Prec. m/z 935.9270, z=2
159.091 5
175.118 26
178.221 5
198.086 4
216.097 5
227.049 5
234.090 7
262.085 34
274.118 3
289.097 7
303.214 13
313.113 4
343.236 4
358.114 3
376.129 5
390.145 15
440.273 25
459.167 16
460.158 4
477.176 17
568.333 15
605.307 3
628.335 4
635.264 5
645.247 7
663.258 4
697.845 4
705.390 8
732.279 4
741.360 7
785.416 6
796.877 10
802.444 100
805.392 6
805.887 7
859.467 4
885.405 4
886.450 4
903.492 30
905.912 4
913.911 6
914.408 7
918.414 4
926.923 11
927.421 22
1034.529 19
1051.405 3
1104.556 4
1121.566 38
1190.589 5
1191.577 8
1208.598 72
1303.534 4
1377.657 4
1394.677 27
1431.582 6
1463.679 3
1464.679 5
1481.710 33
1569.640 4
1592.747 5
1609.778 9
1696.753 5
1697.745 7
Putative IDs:
#1 TC[+57.0215]QSWSSMTPHQHKR (confidence 99%)
PTMs: carbamidomethylation on C2 | Elemental formula: C77H119N27O24S2 | Theoretical neutral mass: 1869.8363 Da | Matched intensity: 91% | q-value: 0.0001 | Protein: Apolipoprotein(a) (LPA, P14417) | Species: Macaca mulatta
Peak labels: y1 at 175.12, y2 at 303.21, y3 at 440.27, y4 at 568.33, y5 at 705.39, y6 at 802.44, y7 at 903.49, y8 at 1034.53, y9 at 1121.57, y10 at 1208.60, y11 at 1394.68, y11(2+) at 697.85, y12 at 1481.71, y12(2+) at 741.36, y13 at 1609.78, y13(2+) at 805.39, y14(2+) at 885.41, b2 at 262.09, b3 at 390.15, b4 at 477.18, b5 at 663.26, b11 at 1303.53, b12 at 1431.58, b14 at 1696.75, y6-17 at 785.42, y10-18 at 1190.59, y10-17 at 1191.58, y11-17 at 1377.66, y12-17 at 1464.68, y13-17 at 1592.75, y13-17(2+) at 796.88, b4-18 at 459.17, b5-18 at 645.25, b6-18 at 732.28, b9-18 at 1051.41, a2 at 234.09, a5 at 635.26, precursor-18(2+) at 926.92, precursor-17(2+) at 927.42, internal-QS-18 at 198.09, internal-QS at 216.10, internal-SW at 274.12, internal-C[+57.0215]Q at 289.10, internal-C[+57.0215]QS at 376.13, internal-PHQHK at 628.34, imm(W) at 159.09, y13(2+) isotope at 805.89, b14 isotope at 1697.75

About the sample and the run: The biological source of the sample is Macaca mulatta. Sample conditions: material: depleted plasma; health: cortical injury of primary motor cortex; time: 14 days after injury (before second infusion). Peptides were generated by digestion with trypsin. Spectra were recorded on Orbitrap Fusion Lumos using HCD fragmentation.